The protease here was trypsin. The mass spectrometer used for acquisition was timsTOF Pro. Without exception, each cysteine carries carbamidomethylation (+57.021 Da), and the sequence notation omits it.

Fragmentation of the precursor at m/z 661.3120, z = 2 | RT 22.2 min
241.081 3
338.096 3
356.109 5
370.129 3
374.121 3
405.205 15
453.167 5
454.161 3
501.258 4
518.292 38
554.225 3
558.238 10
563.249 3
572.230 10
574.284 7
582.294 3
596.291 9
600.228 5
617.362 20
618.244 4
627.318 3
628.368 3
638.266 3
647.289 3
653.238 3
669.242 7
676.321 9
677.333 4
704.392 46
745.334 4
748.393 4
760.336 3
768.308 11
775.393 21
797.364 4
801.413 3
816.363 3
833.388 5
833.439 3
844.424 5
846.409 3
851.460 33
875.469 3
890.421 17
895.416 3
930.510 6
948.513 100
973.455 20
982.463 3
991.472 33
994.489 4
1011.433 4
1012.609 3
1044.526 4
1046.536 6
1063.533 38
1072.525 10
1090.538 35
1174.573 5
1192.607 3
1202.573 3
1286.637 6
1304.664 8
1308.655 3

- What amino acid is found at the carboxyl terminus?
  That is arginine (R).

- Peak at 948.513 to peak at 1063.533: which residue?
  The difference is 115.020, which corresponds to aspartate (D), residue mass 115.027.

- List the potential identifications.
  - EEDPFSVLTER: almost certain, 99%

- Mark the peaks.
  241.081: b2-H2O; 356.109: b3-H2O; 374.121: b3; 405.205: y3; 453.167: b4-H2O; 501.258: y4-NH3; 518.292: y4; 600.228: b5-H2O; 617.362: y5; 618.244: b5; 704.392: y6; 833.439: y7-H2O; 851.460: y7; 930.510: y8-H2O; 948.513: y8; 1046.536: y9-NH3; 1063.533: y9; 1174.573: y10-H2O; 1192.607: y10

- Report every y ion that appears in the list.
  y3, y4, y5, y6, y7, y8, y9 and y10.